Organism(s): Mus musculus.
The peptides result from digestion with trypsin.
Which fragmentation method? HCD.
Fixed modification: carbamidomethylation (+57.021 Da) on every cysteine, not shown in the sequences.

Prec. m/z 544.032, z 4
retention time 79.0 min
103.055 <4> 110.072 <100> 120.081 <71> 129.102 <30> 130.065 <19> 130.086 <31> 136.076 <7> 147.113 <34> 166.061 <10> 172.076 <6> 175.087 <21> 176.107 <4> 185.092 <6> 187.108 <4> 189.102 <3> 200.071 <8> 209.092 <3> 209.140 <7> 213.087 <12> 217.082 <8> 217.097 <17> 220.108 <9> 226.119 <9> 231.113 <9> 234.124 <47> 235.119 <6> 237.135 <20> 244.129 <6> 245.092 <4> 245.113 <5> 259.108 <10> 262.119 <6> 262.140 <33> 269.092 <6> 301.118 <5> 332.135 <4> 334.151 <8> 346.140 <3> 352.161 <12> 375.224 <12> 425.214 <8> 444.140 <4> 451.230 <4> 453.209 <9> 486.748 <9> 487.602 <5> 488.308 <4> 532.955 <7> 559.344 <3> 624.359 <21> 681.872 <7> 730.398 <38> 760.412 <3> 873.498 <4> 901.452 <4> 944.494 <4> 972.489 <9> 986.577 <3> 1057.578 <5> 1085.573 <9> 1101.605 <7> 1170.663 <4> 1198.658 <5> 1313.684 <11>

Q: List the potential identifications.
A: NFTDVHPDYGARIQALLDK
How sure: 99%

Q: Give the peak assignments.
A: 110.07 Imm-H, 120.08 Imm-F, 234.12 a2, 730.40 y13++, 147.11 y1, 262.14 y2, 130.09 y1-NH3, 129.10 y1-H2O, 624.36 y11++, 237.14 internal VH, 213.09 internal PD, 352.16 internal DVH, 375.22 y3, 453.21 internal TDVH, 217.08 internal TD, 209.14 internal VH-CO, 532.96 y14+++, 681.87 y12++, 136.08 Imm-Y, 185.09 internal PD-CO, 244.13 y2-H2O, 235.12 internal HP, 262.12 b2, 245.11 y2-NH3, 245.09 b2-NH3, 488.31 y4, 346.14 b3-NH3, 559.34 y5

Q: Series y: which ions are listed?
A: y1, y2, y3, y4, y5, y11, y12, y13 and y14.